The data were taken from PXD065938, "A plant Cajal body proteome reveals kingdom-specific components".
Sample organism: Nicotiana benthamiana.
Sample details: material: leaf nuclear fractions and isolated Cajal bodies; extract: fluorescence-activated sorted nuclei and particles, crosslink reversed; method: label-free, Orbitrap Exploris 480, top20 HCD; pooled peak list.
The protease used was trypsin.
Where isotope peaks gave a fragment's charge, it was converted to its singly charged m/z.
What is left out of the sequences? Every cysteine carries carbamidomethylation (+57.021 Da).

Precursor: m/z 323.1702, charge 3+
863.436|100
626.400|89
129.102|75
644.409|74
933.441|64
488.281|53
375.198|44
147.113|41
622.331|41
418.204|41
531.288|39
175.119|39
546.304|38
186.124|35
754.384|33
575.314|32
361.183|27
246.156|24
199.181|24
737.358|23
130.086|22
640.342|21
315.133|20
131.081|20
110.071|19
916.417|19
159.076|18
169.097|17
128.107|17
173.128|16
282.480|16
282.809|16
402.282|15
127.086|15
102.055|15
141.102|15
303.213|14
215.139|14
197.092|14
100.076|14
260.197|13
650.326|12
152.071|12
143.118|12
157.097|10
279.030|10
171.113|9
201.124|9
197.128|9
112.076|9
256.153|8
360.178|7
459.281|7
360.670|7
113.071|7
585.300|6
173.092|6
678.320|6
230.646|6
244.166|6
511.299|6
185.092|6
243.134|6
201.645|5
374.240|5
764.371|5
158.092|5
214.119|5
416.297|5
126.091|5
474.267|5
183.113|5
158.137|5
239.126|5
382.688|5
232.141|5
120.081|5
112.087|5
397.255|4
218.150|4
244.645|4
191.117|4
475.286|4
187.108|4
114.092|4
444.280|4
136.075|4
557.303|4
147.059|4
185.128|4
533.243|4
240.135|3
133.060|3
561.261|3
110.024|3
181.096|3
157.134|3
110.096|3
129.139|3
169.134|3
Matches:
1. NVNENHLK, secure
PTMs: none
Calculated monoisotopic mass: 966.4883 Da
Precursor mass error: +0.5 ppm
Backbone bonds with an ion: 6 of 7
Order taken from the database: N1-V2
Fragment matches: 129.102 -> y(1)-H2O, 147.113 -> y(1), 622.331 -> y(5)-H2O, 186.124 -> a(2), 754.384 -> y(6), 737.358 -> y(6)-NH3, 130.086 -> y(1)-NH3, 640.342 -> y(5), 110.071 -> immonium H, 102.055 -> immonium E, 197.092 -> b(2)-NH3, 260.197 -> y(2), 256.153 -> y(4)++, 511.299 -> y(4), 214.119 -> b(2), 397.255 -> y(3)